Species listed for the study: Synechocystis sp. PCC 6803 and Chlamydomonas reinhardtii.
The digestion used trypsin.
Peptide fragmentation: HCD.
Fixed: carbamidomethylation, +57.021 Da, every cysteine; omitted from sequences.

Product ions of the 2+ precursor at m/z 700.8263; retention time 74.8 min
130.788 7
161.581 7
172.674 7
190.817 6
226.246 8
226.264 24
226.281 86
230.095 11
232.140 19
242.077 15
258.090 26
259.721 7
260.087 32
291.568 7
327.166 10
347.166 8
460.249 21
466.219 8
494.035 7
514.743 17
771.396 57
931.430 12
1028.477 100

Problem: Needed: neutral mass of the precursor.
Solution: 1399.638 Da, from (m/z − 1.00728) × 2.

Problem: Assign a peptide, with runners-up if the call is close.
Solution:
1) GDSLPCPVDLN(+0.98)GR	confident

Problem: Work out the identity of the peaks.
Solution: 230.095 int PC-CO, 232.140 y(2), 242.077 b(3)-H2O, 258.090 int PC, 260.087 b(3), 347.166 y(3), 460.249 y(4), 466.219 y(8)²⁺, 514.743 y(9)²⁺, 771.396 y(7), 931.430 y(8), 1028.477 y(9)